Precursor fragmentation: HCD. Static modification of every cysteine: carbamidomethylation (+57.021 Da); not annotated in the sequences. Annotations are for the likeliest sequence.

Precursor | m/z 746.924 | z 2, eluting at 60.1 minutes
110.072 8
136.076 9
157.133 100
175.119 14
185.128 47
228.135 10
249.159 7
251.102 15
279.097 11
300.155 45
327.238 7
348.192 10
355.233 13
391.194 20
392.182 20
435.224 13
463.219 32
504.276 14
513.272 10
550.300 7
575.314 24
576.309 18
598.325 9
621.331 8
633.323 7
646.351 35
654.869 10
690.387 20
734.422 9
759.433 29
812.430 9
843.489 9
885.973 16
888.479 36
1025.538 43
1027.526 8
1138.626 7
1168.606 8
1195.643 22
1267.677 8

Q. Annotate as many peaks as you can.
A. a2 = 157.13 | b2 = 185.13 | y9 = 1025.54 | y8 = 888.48 | y6 = 646.35 | y7 = 759.43 | y5 = 575.31 | y11 = 1195.64 | y3 = 391.19 | y13++ = 690.39 | y4 = 504.28 | y1 = 175.12 | b4 = 355.23 | y12++ = 654.87 | y9++ = 513.27 | y11++ = 598.33 | b7 = 734.42 | imm. H = 110.07 | y10 = 1138.63 | a4 = 327.24

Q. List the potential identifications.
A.
* LAIGIHELAAISER	0.99

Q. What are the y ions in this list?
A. y1, y3, y4, y5, y6, y7, y8, y9, y10, y11, y12 and y13.

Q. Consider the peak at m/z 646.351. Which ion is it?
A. That peak, m/z 646.351, is y6: the last 6 residues (AAISER), charge 1+.

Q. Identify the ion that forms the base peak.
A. The peak at m/z 157.133 is assigned to a2, which represents the first 2 residues (LA), charge 1+, minus CO.

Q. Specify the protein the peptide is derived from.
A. Histidine ammonia-lyase (HAL, P42357), residues 456 to 469.